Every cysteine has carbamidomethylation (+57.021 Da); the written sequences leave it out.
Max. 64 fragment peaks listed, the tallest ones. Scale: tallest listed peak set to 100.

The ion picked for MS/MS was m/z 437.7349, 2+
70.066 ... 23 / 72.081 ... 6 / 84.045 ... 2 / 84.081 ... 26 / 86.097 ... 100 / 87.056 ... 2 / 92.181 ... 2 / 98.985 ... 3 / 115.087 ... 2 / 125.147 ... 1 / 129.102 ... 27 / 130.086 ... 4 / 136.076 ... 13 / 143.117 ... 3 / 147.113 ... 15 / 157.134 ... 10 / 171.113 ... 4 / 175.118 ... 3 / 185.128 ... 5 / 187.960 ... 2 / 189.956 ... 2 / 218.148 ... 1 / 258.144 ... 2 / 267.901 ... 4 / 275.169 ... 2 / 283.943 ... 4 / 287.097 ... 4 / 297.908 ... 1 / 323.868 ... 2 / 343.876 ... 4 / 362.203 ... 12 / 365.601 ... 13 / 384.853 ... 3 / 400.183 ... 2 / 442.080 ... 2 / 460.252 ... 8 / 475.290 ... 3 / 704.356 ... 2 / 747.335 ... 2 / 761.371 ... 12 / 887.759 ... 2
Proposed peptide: LGNDISQK
Confidence: 99%
Molecular formula: C36H63N11O14
Error: -0.4 ppm
Cleavages seen: 6 of 7
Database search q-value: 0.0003
Precursor neutral mass: 873.455 Da
Order taken from the database: N3-D4
What each peak is:
70.066 ... 23 (?) / 72.081 ... 6 (?) / 84.045 ... 2 (immonium Q-17) / 84.081 ... 26 (immonium K-17) / 86.097 ... 100 (immonium L/I) / 87.056 ... 2 (immonium N) / 92.181 ... 2 (?) / 98.985 ... 3 (?) / 115.087 ... 2 (?) / 125.147 ... 1 (?) / 129.102 ... 27 (y1-18) / 130.086 ... 4 (y1-17) / 136.076 ... 13 (?) / 143.117 ... 3 (a2) / 147.113 ... 15 (y1) / 157.134 ... 10 (?) / 171.113 ... 4 (b2) / 175.118 ... 3 (?) / 185.128 ... 5 (?) / 187.960 ... 2 (?) / 189.956 ... 2 (?) / 218.148 ... 1 (?) / 258.144 ... 2 (y2-17) / 267.901 ... 4 (?) / 275.169 ... 2 (y2) / 283.943 ... 4 (?) / 287.097 ... 4 (internal GND) / 297.908 ... 1 (?) / 323.868 ... 2 (?) / 343.876 ... 4 (?) / 362.203 ... 12 (y3) / 365.601 ... 13 (?) / 384.853 ... 3 (?) / 400.183 ... 2 (b4) / 442.080 ... 2 (?) / 460.252 ... 8 (?) / 475.290 ... 3 (y4) / 704.356 ... 2 (y6) / 747.335 ... 2 (?) / 761.371 ... 12 (y7) / 887.759 ... 2 (?)

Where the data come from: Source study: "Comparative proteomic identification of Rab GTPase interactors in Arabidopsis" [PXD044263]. Derived from Arabidopsis thaliana. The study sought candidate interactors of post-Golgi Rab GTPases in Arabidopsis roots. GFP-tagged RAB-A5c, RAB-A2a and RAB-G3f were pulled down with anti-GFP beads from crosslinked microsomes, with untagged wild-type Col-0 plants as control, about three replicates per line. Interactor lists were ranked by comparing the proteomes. The sample: strain: Col-0; material: roots; treatment: naphthyl acetic acid; dose: 5 µM; time: 3 days after treatment (17 days growth); medium: 0.3x Murashige and Skoog, 1% sucrose, liquid; extract: anti-GFP co-immunoprecipitation of crosslinked microsomes. Protease: trypsin. The mass spectrometer was Q Exactive.